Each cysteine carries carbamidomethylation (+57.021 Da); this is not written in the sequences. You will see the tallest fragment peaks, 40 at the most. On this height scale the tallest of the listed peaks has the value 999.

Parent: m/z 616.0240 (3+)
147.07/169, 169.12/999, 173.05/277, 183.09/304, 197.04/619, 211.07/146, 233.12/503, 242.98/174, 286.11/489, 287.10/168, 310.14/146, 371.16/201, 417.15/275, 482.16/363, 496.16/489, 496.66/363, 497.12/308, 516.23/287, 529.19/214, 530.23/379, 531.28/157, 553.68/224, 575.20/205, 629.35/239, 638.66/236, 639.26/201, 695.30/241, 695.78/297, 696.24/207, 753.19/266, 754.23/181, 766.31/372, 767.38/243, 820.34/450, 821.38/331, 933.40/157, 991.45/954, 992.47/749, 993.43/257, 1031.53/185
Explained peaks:
  147.07 y1 +K
  417.15 y4 +AQA
  530.23 y5 +L
  629.35 y6 +V
  766.31 y7 +H
  991.45 y9 +PQ
  496.16 y9²⁺
  638.66 y12²⁺ +GDI
  695.78 y13²⁺ +L
  529.19 y15³⁺ +PV
  242.98 b2-H2O
  233.12 a2
  531.28 y5 iso1
  992.47 y9 iso1
Candidate peptides:
1) FLPVLGDIPQHVLAQAK (very high, 99%)
Mods: none
Chemical formula: C87H140N22O22
Matched intensity: 40%
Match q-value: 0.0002
Protein: Aminotransferase (Tery_0944, Q117I7)
Residues: 151-167
Neutral mass: 1845.050 Da

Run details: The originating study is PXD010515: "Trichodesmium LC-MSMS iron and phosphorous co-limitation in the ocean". The sample comes from Trichodesmium erythraeum IMS101. Sample conditions: strain: IMS101. The peptides result from digestion with trypsin. The instrument in this experiment was Orbitrap Fusion. Fragments were measured at unit resolution, so match them within 0.5 m/z.